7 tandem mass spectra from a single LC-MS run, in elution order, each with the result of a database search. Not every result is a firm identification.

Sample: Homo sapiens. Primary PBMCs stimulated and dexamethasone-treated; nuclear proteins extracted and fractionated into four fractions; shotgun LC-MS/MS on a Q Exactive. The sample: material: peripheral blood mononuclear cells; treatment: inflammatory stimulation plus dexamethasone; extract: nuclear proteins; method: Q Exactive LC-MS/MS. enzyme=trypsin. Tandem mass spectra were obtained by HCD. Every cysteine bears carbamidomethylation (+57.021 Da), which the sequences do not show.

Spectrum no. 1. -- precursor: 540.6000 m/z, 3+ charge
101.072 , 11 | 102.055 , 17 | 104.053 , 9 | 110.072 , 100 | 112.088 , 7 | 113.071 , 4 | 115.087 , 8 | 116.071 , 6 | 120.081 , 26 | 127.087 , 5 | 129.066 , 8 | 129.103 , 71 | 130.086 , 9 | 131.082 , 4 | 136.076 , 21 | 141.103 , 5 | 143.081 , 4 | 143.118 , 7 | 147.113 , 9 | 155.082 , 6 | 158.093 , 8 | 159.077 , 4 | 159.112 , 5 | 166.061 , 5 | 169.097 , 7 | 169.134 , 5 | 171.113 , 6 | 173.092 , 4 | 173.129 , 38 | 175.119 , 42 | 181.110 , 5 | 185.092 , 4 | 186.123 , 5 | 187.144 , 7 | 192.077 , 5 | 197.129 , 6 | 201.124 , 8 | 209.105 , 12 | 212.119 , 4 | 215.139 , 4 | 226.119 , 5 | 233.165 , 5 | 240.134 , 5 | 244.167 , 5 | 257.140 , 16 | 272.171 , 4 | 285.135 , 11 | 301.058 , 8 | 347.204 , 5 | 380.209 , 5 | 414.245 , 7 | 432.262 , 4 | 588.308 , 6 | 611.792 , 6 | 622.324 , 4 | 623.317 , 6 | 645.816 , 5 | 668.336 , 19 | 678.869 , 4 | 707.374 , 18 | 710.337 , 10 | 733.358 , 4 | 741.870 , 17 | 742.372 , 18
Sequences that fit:
* HFIGQREEFETAR (0.98)
Peaks accounted for: 101.072 [Imm-Q] | 102.055 [Imm-E] | 110.072 [Imm-H] | 112.088 [Imm-R-NH3] | 120.081 [Imm-F] | 158.093 [y1-NH3] | 175.119 [y1] | 257.140 [a2] | 285.135 [b2] | 347.204 [y3] | 380.209 [b3-H2O] | 611.792 [y10++] | 623.317 [y5] | 668.336 [y11++] | 733.358 [y12-NH3++] | 741.870 [y12++] | 742.372 [y12++ isotope]

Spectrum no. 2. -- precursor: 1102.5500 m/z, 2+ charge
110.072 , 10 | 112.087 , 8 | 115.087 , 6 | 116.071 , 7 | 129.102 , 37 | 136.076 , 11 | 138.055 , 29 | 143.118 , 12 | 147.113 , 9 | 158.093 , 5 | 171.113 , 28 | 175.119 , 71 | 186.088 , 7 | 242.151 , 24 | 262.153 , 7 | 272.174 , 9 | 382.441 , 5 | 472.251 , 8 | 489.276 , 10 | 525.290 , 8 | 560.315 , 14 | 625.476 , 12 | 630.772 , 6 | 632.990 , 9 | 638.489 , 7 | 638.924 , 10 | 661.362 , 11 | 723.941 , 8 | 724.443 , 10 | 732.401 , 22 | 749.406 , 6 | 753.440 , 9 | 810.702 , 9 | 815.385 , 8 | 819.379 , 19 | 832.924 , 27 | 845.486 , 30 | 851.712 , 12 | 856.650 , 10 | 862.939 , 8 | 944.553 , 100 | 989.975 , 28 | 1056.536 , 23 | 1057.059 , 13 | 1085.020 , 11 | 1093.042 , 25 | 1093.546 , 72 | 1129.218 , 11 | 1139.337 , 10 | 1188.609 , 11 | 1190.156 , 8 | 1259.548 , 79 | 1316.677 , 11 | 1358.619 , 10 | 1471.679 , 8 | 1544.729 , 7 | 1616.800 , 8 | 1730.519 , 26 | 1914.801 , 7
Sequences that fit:
* AVAAGNSCRQEDVIATANLSR as its M+1 isotope (0.90)
Peaks accounted for: 112.087 [Imm-R-NH3] | 143.118 [a2] | 158.093 [y1-NH3] | 171.113 [b2] | 175.119 [y1] | 186.088 [int AN] | 242.151 [b3] | 262.153 [y2] | 472.251 [y4-NH3] | 489.276 [y4] | 560.315 [y5] | 661.362 [y6] | 732.401 [y7] | 845.486 [y8] | 944.553 [y9] | 1093.042 [parent-H2O++] | 1093.546 [parent-NH3++] | 1188.609 [y11] | 1259.548 [b12] | 1316.677 [y12] | 1358.619 [b13] | 1471.679 [b14]

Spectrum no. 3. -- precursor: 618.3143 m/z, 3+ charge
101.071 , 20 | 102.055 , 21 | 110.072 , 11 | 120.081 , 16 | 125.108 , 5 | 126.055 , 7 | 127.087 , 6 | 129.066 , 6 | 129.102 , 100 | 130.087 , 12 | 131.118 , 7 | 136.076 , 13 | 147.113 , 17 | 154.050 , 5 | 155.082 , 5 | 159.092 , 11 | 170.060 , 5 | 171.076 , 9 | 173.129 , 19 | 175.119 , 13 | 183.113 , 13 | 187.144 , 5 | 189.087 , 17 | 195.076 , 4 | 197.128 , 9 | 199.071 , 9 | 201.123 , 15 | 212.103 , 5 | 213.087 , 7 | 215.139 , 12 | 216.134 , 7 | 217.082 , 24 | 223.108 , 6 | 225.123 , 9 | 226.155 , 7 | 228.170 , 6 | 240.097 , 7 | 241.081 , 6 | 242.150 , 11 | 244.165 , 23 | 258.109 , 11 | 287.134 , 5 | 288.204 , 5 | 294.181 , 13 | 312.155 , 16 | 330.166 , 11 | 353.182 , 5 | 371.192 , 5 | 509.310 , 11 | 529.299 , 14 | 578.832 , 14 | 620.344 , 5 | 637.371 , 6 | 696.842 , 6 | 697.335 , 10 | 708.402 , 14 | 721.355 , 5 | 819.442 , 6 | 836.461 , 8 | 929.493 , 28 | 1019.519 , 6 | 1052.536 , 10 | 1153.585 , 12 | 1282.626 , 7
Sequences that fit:
* LSELQETSEQAQSKFK (0.99)
Peaks accounted for: 101.071 [Imm-Q] | 102.055 [Imm-E] | 120.081 [Imm-F] | 129.102 [y1-H2O] | 130.087 [y1-NH3] | 147.113 [y1] | 173.129 [a2] | 183.113 [b2-H2O] | 201.123 [b2] | 287.134 [int AQS] | 294.181 [y2] | 312.155 [b3-H2O] | 330.166 [b3] | 353.182 [int ELQ-H2O] | 371.192 [int ELQ] | 509.310 [y4] | 620.344 [y5-NH3] | 637.371 [y5] | 696.842 [y12-H2O++] | 697.335 [y12-NH3++] | 708.402 [y6] | 819.442 [y7-NH3] | 836.461 [y7] | 1052.536 [y9] | 1153.585 [y10] | 1282.626 [y11]

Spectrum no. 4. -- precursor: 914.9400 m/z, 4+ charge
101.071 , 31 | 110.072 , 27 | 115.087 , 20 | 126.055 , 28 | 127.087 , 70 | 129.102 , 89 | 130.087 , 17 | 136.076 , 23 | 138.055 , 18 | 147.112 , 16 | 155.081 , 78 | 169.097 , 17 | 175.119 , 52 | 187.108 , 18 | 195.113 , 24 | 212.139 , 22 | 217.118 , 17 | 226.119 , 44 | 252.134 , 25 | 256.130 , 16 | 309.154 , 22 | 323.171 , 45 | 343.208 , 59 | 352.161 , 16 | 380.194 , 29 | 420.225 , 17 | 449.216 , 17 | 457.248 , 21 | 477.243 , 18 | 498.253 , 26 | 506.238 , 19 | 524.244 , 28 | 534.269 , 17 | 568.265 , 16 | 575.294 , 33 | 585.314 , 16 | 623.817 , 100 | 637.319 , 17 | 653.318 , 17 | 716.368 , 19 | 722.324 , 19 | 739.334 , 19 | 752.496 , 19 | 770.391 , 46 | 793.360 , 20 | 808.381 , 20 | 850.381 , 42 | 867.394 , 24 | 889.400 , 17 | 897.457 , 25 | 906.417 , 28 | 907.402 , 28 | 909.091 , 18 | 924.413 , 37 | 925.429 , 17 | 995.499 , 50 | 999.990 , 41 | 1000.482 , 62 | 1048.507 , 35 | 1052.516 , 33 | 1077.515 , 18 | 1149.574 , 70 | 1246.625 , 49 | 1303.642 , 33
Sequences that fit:
* GPPGSQSQQGPPQGSLGPPPQGGMQGPPGPQGQQNPAR as its M+1 isotope (0.75)
* GPPGSQSQQGPPQ(deam)GSLGPPPQGGMQGPPGPQGQQNPAR (0.05)
Peaks accounted for (top candidate): 101.071 [Imm-Q] | 127.087 [a2] | 155.081 [b2] | 169.097 [int PA] | 175.119 [y1] | 195.113 [int PP] | 226.119 [int PQ] | 252.134 [b3] | 309.154 [b4] | 323.171 [int PPQ] | 343.208 [y3] | 380.194 [int QGPP] | 420.225 [int PPPQ] | 457.248 [y4] | 477.243 [int PPPQG] | 498.253 [y9++] | 506.238 [b6-H2O] | 524.244 [b6] | 534.269 [int PPPQGG] | 575.294 [y11++] | 585.314 [y5] | 623.817 [y12++] | 739.334 [b8] | 770.391 [y7] | 867.394 [b9] | 906.417 [b10-H2O] | 907.402 [b10-NH3] | 924.413 [b10] | 995.499 [y9] | 999.990 [y20++] | 1048.507 [y21++] | 1052.516 [y10] | 1149.574 [y11] | 1246.625 [y12] | 1303.642 [y13]

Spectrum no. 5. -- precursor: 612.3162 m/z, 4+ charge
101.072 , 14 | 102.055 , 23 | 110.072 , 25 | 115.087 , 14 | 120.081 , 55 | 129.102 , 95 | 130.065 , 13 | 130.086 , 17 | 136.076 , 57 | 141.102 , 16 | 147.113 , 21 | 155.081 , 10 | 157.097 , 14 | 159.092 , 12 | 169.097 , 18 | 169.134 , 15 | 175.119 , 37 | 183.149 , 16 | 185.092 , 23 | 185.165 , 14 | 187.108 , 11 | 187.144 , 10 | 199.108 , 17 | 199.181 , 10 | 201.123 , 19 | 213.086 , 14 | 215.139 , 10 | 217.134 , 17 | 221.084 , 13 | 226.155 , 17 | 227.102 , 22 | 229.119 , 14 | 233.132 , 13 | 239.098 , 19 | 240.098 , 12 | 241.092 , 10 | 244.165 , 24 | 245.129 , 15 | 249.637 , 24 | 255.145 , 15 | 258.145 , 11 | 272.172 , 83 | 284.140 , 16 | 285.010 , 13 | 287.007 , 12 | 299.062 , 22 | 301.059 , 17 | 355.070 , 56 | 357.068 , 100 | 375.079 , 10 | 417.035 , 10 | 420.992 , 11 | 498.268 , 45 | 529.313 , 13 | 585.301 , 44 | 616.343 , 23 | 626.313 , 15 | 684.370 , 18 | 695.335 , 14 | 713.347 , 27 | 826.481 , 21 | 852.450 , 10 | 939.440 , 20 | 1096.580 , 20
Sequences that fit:
* KPSPSESPEPWKPFPAVSPEPR (0.99)
Peaks accounted for: 102.055 [Imm-E] | 120.081 [Imm-F] | 157.097 [b3++] | 159.092 [Imm-W] | 175.119 [y1] | 226.155 [b2] | 249.637 [y4++] | 255.145 [y2-NH3] | 258.145 [int AVS] | 272.172 [y2] | 498.268 [y4] | 585.301 [y5] | 626.313 [b6] | 684.370 [y6] | 695.335 [b7-H2O] | 713.347 [b7] | 852.450 [y8] | 939.440 [b9] | 1096.580 [y10]

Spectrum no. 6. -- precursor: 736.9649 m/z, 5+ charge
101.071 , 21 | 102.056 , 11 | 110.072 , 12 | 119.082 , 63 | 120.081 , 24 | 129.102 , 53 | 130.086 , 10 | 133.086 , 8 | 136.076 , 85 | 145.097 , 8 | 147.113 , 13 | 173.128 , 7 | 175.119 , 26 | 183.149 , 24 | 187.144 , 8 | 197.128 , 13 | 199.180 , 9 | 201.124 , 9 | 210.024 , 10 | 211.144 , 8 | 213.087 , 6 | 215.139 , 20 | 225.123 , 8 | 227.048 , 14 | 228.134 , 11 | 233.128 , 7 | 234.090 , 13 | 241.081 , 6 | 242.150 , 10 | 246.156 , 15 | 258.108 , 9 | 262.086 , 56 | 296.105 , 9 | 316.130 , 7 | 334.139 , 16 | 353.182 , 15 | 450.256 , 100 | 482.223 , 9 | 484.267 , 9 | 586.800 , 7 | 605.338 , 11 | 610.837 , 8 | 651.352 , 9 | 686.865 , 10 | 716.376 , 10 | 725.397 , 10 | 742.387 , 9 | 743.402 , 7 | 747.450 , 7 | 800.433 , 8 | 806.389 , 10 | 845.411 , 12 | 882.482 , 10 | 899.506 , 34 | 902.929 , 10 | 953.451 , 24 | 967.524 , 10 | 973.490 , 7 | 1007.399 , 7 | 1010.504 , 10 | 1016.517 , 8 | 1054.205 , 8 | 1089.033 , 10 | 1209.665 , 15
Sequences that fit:
* TCYPLESRPSLSLGTITDEEMKTGDPQETLRR (0.90)
Peaks accounted for: 101.071 [Imm-Q] | 102.056 [Imm-E] | 136.076 [Imm-Y] | 175.119 [y1] | 234.090 [a2] | 262.086 [b2] | 450.256 [y7++] | 586.800 [y10++] | 716.376 [y12++] | 725.397 [int PQETLR] | 845.411 [y14++] | 882.482 [y7-NH3] | 899.506 [y7] | 902.929 [y15++] | 953.451 [y16++] | 1089.033 [y19++]

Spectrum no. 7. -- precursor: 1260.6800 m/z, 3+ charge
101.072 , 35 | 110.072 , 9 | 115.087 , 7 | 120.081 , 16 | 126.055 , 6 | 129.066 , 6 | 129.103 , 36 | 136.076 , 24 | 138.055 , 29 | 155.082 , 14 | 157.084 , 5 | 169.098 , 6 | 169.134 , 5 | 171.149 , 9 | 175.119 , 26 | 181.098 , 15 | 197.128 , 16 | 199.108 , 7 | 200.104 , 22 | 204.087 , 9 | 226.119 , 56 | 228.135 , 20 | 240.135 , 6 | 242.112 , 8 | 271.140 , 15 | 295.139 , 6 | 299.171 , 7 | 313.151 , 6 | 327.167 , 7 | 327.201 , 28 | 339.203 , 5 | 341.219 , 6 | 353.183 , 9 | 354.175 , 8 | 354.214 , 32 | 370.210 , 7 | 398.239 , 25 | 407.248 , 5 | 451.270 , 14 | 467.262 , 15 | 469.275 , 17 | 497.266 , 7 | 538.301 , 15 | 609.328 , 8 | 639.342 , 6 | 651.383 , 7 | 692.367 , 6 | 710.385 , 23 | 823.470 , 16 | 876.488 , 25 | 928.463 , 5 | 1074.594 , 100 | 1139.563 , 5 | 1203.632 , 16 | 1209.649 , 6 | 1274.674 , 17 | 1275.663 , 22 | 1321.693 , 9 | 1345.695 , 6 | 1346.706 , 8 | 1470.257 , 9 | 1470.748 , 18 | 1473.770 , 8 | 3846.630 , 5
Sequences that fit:
* VVQAASATLPTVPQKPSQNFQIQAAEPTPTQVYIR as its M+1 isotope (0.25)
* VVQAASATLPTVPQKPSQN(deam)FQIQAAEPTPTQVYIR (0.20)
* VVQAASATLPTVPQKPSQNFQ(deam)IQAAEPTPTQVYIR (0.15)
* VVQAASATLPTVPQKPSQ(deam)NFQIQAAEPTPTQVYIR (0.15)
Peaks accounted for (top candidate): 101.072 [Imm-Q] | 120.081 [Imm-F] | 136.076 [Imm-Y] | 169.134 [int VP-CO] | 171.149 [a2] | 175.119 [y1] | 181.098 [int PT-H2O] | 197.128 [int VP] | 199.108 [int PT] | 200.104 [int QA] | 226.119 [int PQ] | 228.135 [int VQ] | 271.140 [int QAA] | 295.139 [int PSQ-H2O] | 299.171 [int VQA] | 313.151 [int PSQ] | 327.167 [int PTQ] | 327.201 [b3] | 354.214 [int PQK] | 370.210 [int QIQ] | 398.239 [b4] | 451.270 [y3] | 469.275 [b5] | 538.301 [b6-H2O] | 609.328 [b7-H2O] | 651.383 [int PTVPQK] | 710.385 [b8-H2O] | 823.470 [b9-H2O] | 876.488 [y7] | 1074.594 [y9] | 1203.632 [y10] | 1274.674 [y11] | 1345.695 [y12] | 1346.706 [b14-NH3] | 1473.770 [y13]